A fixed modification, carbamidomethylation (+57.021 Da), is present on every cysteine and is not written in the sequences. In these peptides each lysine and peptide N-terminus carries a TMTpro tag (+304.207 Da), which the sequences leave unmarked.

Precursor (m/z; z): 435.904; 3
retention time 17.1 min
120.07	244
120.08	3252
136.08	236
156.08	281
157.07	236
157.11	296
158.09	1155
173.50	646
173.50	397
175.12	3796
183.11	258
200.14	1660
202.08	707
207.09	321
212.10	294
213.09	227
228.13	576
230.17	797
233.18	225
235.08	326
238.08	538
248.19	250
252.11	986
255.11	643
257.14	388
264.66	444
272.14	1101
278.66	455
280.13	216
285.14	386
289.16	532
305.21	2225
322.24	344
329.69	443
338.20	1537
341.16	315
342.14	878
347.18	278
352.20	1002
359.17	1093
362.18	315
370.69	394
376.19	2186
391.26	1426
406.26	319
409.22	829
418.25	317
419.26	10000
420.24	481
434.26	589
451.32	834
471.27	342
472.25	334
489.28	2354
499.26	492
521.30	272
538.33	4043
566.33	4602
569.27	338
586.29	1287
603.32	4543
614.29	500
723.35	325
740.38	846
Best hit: NFHNISNR (99%)
Formula: C50[13C]7H89N17[15N]2O16 | Theoretical neutral mass: 1304.6910 Da | Source protein: Guanylate cyclase soluble subunit alpha-2 (Gucy1a2, Q9WVI4) | Protein's organism: Rattus norvegicus | Precursor neutral mass: 1304.690 Da | Stretches of unproven order: none
Identified fragments: y(1) (175.12); y(2) (289.16); y(3) (376.19); y(4) (489.28); y(5) (603.32); y(6) (740.38); y(6) 2+ (370.69); b(1) (419.26); b(2) (566.33); b(3) 2+ (352.20); b(4) 2+ (409.22); y(1)-H2O (157.11); y(1)-NH3 (158.09); y(2)-NH3 (272.14); y(3)-NH3 (359.17); y(4)-H2O (471.27); y(4)-NH3 (472.25); y(5)-NH3 (586.29); y(6)-NH3 (723.35); y(6)-NH3 2+ (362.18); a(1) (391.26); a(2) (538.33); internal-NI-CO (200.14); internal-SN (202.08); internal-NI (228.13); internal-HN (252.11); internal-FH-CO (257.14); internal-FH (285.14); immonium F (120.08); tag ion (305.21)

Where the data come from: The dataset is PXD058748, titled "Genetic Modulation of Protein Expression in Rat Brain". Taxonomy: Rattus norvegicus. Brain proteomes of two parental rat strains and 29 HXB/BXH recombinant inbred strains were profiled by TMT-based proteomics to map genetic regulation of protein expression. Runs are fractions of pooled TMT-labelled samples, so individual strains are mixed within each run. Experimental condition: material: whole brain. Proteins were subjected to digestion with trypsin. Mass spectrometer: Orbitrap Fusion. Fragmentation method: HCD.